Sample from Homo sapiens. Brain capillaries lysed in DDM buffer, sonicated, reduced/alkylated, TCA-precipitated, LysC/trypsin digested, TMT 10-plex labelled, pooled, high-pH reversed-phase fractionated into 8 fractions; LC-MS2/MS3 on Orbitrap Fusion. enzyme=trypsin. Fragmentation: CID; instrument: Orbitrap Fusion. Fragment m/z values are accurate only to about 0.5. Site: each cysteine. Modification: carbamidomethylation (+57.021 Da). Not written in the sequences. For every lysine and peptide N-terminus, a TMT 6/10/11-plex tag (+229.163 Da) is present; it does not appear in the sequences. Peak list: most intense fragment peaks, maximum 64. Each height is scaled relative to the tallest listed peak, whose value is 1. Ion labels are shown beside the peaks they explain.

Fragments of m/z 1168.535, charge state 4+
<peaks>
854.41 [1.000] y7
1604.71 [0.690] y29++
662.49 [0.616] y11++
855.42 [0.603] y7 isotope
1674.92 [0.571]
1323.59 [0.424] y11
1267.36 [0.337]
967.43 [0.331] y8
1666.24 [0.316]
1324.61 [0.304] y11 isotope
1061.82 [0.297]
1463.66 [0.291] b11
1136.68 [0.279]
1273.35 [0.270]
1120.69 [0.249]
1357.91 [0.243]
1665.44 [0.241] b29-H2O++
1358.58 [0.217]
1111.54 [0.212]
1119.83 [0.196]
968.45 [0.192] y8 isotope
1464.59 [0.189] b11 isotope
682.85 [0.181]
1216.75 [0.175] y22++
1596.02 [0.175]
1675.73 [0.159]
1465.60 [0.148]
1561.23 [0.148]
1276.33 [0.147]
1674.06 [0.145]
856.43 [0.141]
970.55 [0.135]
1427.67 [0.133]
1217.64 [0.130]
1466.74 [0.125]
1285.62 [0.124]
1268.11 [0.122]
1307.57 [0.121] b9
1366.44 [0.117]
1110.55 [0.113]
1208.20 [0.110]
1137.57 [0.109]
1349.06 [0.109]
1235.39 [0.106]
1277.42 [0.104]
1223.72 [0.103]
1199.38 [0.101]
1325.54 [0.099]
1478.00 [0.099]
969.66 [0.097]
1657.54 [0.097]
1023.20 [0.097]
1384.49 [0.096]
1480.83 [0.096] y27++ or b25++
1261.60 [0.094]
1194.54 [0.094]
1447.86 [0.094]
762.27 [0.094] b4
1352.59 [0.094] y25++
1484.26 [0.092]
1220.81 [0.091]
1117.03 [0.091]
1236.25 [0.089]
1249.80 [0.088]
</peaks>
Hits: {"QMLCTCLGNGVSCQETAVTQTYGGNSNGEPCVLPFTYNGR with an M+1 precursor": "weak, 45%", "QMLCTCLGNGVSCQETAVTQTYGGNSN[Deamidated]GEPCVLPFTYNGR": "very weak, 25%", "QMLCTCLGN[Deamidated]GVSCQETAVTQTYGGNSNGEPCVLPFTYNGR": "very weak, 5%", "anything else": "very weak, 25%"}